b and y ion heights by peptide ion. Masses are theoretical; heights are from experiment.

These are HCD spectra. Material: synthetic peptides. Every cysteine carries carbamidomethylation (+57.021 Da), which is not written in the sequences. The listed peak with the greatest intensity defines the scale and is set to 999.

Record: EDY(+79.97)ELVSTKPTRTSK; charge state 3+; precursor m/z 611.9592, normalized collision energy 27
245.077 (I=20) [b2+]; 345.201 (I=80) [y6++]; 409.248 (I=60) [y7++]; 459.772 (I=70) [y8++];
488.106 (I=30) [b3+]; 503.288 (I=999) [y9++]; 552.822 (I=410) [y10++]; 609.364 (I=310) [y11++];
617.149 (I=20) [b4+]; 673.886 (I=150) [y12++]; 689.394 (I=310) [y6+]; 730.233 (I=20) [b5+];
795.400 (I=190) [y13++]; 817.489 (I=20) [y7+]; 829.302 (I=10) [b6+]; 844.382 (I=30) [b14++];
852.914 (I=80) [y14++]; 1005.569 (I=20) [y9+]

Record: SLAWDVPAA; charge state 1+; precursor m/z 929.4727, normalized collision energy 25
201.123 (I=40) [b2+]; 258.145 (I=589) [y3+]; 272.160 (I=160) [b3+]; 357.213 (I=170) [y4+];
458.240 (I=130) [b4+]; 573.267 (I=500) [b5+]; 658.320 (I=30) [y6+]; 672.335 (I=999) [b6+];
769.388 (I=50) [b7+]; 840.425 (I=50) [b8+]

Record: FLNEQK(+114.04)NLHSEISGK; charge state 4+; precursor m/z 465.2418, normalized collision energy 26
147.113 (I=50) [y1+]; 204.134 (I=50) [y2+]; 261.160 (I=250) [b2+]; 267.150 (I=20) [y5++];
291.166 (I=100) [y3+]; 310.666 (I=20) [y6++]; 375.203 (I=60) [b3+]; 379.196 (I=100) [y7++];
404.250 (I=80) [y4+]; 409.554 (I=50) [y10+++]; 413.547 (I=10) [b9+++]; 435.738 (I=90) [y8++];
437.725 (I=20) [b6++]; 452.241 (I=40) [y11+++]; 492.759 (I=340) [y9++]; 495.255 (I=200) [y12+++];
504.245 (I=70) [b4+]; 523.267 (I=10) [b12+++]; 533.269 (I=999) [y13+++]; 551.288 (I=10) [b8++];
570.964 (I=619) [y14+++]; 613.828 (I=330) [y10++]; 619.817 (I=10) [b9++]; 620.325 (I=210) [y6+];
632.304 (I=30) [b5+]; 677.857 (I=140) [y11++]; 727.855 (I=20) [b11++]; 742.379 (I=210) [y12++];
757.384 (I=70) [y7+]; 799.400 (I=80) [y13++]; 870.468 (I=10) [y8+]; 984.511 (I=10) [y9+]